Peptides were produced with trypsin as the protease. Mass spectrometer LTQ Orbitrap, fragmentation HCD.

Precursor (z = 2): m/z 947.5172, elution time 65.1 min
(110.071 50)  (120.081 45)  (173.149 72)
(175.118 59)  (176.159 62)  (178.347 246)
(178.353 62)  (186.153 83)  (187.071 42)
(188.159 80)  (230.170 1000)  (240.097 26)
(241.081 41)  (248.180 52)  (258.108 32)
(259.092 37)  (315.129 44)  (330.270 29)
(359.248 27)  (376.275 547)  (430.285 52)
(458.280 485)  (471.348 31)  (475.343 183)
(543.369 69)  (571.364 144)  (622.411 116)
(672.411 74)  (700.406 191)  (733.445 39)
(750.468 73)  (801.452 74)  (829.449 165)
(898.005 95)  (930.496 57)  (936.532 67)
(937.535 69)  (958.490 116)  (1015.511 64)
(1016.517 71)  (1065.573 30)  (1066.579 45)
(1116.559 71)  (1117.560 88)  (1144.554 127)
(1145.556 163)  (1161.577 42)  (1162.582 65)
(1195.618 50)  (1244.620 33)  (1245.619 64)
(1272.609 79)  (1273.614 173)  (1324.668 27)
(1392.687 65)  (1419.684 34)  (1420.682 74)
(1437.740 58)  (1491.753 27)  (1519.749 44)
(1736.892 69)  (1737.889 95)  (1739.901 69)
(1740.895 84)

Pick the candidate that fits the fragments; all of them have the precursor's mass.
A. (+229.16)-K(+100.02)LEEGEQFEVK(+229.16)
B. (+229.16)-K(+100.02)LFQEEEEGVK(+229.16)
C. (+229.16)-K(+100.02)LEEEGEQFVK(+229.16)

Which one? C, (+229.16)-K(+100.02)LEEEGEQFVK(+229.16). Matching the b and y ions to the spectrum gives 9 for A, 5 for B and 15 for C.

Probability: 90%
What each peak is: 120.081 imm(F), 187.071 internal-EG, 230.170 cleaved tag, 240.097 internal-EQ-H2O, 241.081 internal-EE-H2O, 258.108 internal-EQ, 259.092 internal-EE, 315.129 internal-GEQ, 359.248 y1-NH3, 376.275 y1, 430.285 a1, 458.280 b1, 475.343 y2, 543.369 a2, 571.364 b2, 622.411 y3, 672.411 a3, 700.406 b3, 733.445 y4-NH3, 750.468 y4, 801.452 a4, 829.449 b4, 930.496 a5, 936.532 y6, 937.535 y6 13C, 958.490 b5, 1015.511 b6, 1016.517 b6 13C, 1065.573 y7, 1116.559 a7, 1117.560 a7 13C, 1144.554 b7, 1145.556 b7 13C, 1244.620 a8, 1272.609 b8, 1419.684 b9